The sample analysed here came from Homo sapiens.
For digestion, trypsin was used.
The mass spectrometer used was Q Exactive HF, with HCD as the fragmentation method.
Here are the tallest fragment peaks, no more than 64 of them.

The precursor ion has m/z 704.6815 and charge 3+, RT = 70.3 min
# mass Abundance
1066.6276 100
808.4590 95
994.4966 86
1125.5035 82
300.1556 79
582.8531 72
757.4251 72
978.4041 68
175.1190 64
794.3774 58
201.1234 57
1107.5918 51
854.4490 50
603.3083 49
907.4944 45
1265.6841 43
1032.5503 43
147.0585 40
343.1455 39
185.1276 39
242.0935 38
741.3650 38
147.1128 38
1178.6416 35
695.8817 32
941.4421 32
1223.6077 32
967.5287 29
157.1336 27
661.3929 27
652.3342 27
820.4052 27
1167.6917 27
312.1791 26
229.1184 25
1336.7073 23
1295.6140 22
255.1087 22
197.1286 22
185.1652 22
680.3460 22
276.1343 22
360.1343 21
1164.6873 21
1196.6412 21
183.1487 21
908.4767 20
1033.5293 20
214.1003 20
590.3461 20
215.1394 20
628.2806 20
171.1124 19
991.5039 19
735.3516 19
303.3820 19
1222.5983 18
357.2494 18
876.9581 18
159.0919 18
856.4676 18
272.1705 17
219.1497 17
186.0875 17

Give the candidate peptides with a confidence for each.
  ANC(+71.04)IDSTASAEAVFASEVKK	almost certain, 99%

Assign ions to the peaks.
y1 147.11, b2 186.09, y3-NH3 357.25, b3 360.13, y5 590.35, y6 661.39, y7 808.46, y16²⁺ 820.41, y17²⁺ 876.96, y10 1107.59, y11 1178.64, y12 1265.68, y13 1336.71

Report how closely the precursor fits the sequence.
The mass error is +1.0 ppm, as the calculated m/z is 704.6808.

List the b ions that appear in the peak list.
b2 and b3.

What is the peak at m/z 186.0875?
Ion: b2. m/z: 186.0875. Corresponds to the first 2 residues (AN), charge 1+.